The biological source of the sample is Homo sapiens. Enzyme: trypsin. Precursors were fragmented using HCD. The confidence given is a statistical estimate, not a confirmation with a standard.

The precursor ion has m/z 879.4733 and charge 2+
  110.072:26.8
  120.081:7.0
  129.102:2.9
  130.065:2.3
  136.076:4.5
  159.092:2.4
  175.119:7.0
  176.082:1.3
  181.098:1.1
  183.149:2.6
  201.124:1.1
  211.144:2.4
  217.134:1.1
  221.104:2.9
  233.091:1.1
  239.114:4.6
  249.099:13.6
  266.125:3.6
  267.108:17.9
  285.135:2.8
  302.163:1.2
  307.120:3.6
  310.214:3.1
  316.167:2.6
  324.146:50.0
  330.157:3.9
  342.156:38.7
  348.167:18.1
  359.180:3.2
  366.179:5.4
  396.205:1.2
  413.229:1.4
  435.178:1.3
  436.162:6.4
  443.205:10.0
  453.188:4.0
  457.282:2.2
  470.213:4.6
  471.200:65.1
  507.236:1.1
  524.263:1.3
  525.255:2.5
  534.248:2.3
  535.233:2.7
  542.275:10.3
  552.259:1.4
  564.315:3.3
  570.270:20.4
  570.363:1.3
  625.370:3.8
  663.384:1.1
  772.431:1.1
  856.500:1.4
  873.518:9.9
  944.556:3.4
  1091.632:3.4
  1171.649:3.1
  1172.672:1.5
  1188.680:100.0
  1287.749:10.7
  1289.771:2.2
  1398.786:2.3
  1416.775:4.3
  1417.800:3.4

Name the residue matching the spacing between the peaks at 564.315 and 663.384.
The match is valine (V): gap 99.069, residue mass 99.068.

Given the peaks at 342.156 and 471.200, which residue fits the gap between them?
With a residue mass of 129.043, glutamine (Q) with deamidation matches the gap of 129.044.

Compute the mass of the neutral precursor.
By the relation M = (m/z − 1.00728) × 2, M is 1756.932 Da.

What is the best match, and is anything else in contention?
#1 GFHQ(+0.98)VPFAPIVFIER (confident, 99%)

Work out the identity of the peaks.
[(110.072, "imm H"), (120.081, "imm F"), (175.119, "y1"), (183.149, "internal-PI-CO"), (211.144, "internal-PI"), (239.114, "internal-HQ(+0.98)-CO"), (267.108, "internal-HQ(+0.98)"), (285.135, "internal-FH"), (310.214, "internal-PIV"), (316.167, "internal-PFA"), (324.146, "b3-H2O"), (342.156, "b3"), (366.179, "internal-HQ(+0.98)V"), (443.205, "a4"), (453.188, "b4-H2O"), (457.282, "internal-PIVF"), (471.200, "b4"), (542.275, "a5"), (552.259, "b5-H2O"), (564.315, "y4"), (570.270, "b5"), (570.363, "internal-PIVFI"), (625.370, "internal-PFAPIV"), (663.384, "y5"), (856.500, "y7-NH3"), (873.518, "y7"), (944.556, "y8"), (1091.632, "y9"), (1171.649, "y10-NH3"), (1188.680, "y10"), (1287.749, "y11"), (1398.786, "y12-H2O")]

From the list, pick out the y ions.
y1, y4, y5, y7, y8, y9, y10 and y11.

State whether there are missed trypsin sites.
The peptide contains none.

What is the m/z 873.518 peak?
The peak at m/z 873.518 is y7: the last 7 residues (PIVFIER), charge 1+.